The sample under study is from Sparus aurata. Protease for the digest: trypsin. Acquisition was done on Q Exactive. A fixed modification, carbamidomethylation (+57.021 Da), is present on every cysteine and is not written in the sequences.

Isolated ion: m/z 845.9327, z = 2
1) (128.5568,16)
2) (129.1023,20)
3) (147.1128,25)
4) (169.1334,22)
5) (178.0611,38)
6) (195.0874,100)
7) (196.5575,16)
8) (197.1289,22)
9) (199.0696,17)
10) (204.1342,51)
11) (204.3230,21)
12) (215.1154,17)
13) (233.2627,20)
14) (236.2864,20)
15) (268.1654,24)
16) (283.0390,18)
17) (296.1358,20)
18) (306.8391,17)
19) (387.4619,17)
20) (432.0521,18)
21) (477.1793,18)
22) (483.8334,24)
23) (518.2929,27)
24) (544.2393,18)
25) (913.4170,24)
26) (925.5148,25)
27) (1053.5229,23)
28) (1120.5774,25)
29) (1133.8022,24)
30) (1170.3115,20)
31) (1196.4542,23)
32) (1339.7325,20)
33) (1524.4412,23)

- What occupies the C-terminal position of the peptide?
  Lysine (K).

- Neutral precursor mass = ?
  Mass (neutral) 1689.851 Da, computed as (m/z − 1.00728) × 2.

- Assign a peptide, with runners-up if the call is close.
  GHTNNLEFFLSNIGK
Estimated confidence: 0.99

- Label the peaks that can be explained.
  129.1023 y1-H2O
147.1128 y1
195.0874 b2
204.1342 y2
296.1358 b3
518.2929 y5
913.4170 b8
925.5148 y8

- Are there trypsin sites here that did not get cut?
  None were missed.

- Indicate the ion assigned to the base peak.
  Peak m/z 195.0874 -> b2: the first 2 residues (GH), charge 1+.